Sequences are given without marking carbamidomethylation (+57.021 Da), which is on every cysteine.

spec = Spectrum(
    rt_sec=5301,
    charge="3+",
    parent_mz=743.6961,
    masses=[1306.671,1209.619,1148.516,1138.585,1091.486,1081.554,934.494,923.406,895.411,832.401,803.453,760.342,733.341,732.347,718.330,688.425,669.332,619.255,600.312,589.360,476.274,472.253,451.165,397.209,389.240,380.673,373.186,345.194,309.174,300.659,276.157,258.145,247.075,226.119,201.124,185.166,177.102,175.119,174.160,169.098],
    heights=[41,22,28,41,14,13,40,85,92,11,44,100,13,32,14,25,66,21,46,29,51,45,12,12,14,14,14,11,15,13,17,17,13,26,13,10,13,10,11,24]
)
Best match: VRTDQCYPAGFMDVISIEK
P(correct): 99%
Modifications: only the fixed ones
Elemental formula: C97H153N25O31S2
Calculated monoisotopic mass: 2228.0606 Da
Precursor mass error: +2.6 ppm
Cleavages seen: 14 of 18
Taxon: Toxoplasma gondii
Measured neutral mass: 2228.066 Da
Order taken from the database: V1-D4, E18-K19
Peak annotations:
  169.098 internal PA
  201.124 internal IS
  226.119 internal PAG
  247.075 internal MD
  258.145 y2-H2O
  276.157 y2
  300.659 b5++
  373.186 internal RTD
  380.673 b6++
  389.240 y3
  451.165 internal GFMD
  472.253 b4
  476.274 y4
  589.360 y5
  600.312 b5
  619.255 internal PAGFMD
  688.425 y6
  732.347 a6
  760.342 b6
  803.453 y7
  895.411 a7
  923.406 b7
  934.494 y8
  1081.554 y9
  1091.486 b9
  1138.585 y10
  1148.516 b10
  1209.619 y11
  1306.671 y12

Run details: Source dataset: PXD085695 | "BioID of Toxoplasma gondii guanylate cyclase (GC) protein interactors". This one is from Toxoplasma gondii RH. Tachyzoites grown in HFF with 160 µM biotin for 18 h, lysed in RIPA; streptavidin magnetic bead capture, stringent washes, on-bead trypsin digestion; nanoLC-MS/MS on CSH C18 (2 h gradient), Q Exactive HF. Conditions of this sample: strain: RH; material: tachyzoites (purified from human foreskin fibroblasts); treatment: biotin 160 µM; time: 18 h; medium: D10 medium on human foreskin fibroblasts; extract: streptavidin pull-down of biotinylated proteins, on-bead trypsin digest. The proteins were cleaved with trypsin.